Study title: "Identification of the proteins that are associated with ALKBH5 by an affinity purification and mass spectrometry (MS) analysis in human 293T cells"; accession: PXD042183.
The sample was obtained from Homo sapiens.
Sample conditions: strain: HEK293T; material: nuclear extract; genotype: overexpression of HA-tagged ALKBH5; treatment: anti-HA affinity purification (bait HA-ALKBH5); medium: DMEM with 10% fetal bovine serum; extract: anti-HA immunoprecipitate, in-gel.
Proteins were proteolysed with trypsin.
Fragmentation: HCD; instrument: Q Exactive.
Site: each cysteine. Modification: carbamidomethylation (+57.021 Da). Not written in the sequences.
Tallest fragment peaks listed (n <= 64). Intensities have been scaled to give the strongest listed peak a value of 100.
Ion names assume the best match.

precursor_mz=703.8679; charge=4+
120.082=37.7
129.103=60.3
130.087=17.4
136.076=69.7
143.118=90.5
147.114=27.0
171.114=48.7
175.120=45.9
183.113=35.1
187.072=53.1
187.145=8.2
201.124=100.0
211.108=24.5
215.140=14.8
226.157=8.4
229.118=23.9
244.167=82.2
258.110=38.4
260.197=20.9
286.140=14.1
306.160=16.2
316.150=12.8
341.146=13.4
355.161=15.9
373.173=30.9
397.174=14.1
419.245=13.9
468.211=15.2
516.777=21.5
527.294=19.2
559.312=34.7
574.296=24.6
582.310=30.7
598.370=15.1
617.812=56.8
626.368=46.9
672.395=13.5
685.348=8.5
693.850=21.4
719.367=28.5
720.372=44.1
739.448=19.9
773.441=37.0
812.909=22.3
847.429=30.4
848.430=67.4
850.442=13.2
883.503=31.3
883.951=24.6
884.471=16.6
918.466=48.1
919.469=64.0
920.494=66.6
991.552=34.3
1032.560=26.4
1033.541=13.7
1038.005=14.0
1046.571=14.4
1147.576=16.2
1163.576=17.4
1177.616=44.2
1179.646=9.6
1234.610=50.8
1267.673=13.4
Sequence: unidentified